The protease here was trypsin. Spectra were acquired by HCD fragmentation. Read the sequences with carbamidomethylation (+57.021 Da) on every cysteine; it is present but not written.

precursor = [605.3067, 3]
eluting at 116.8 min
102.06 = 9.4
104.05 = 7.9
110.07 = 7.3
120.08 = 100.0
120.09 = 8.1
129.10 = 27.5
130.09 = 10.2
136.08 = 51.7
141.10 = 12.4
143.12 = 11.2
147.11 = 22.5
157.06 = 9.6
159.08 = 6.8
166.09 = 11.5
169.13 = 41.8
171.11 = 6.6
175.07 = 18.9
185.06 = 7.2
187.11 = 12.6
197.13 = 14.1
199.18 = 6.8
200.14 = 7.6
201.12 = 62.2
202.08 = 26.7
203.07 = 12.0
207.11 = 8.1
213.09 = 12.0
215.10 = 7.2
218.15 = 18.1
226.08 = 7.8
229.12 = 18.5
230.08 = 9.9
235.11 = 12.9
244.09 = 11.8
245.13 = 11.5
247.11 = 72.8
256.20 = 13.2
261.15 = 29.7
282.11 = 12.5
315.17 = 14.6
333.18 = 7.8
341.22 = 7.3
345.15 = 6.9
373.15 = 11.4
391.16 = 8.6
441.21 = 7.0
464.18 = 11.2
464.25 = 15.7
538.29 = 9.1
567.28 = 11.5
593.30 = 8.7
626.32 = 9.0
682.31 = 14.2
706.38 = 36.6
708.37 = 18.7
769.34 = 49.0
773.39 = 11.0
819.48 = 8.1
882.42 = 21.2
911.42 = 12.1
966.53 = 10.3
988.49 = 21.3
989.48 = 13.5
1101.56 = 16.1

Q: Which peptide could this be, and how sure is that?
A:
1) DSPVSNILSQFHIDNK (99%)

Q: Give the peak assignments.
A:
110.07: immonium H
120.08: immonium F
129.10: y1-H2O
130.09: y1-NH3
147.11: y1
175.07: a2
185.06: b2-H2O
203.07: b2
261.15: y2
282.11: b3-H2O
315.17: internal SNI
341.22: internal NIL
626.32: y5
708.37: y12 2+
773.39: y6
988.49: y8
1101.56: y9

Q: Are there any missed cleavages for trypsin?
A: There are none.

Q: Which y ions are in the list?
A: y1, y2, y5, y6, y8, y9 and y12.

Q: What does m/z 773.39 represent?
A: Assignment for m/z 773.39: y6, i.e. the last 6 residues (FHIDNK), charge 1+.

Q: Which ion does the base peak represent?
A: Peak m/z 120.08 -> immonium F: the immonium ion of phenylalanine.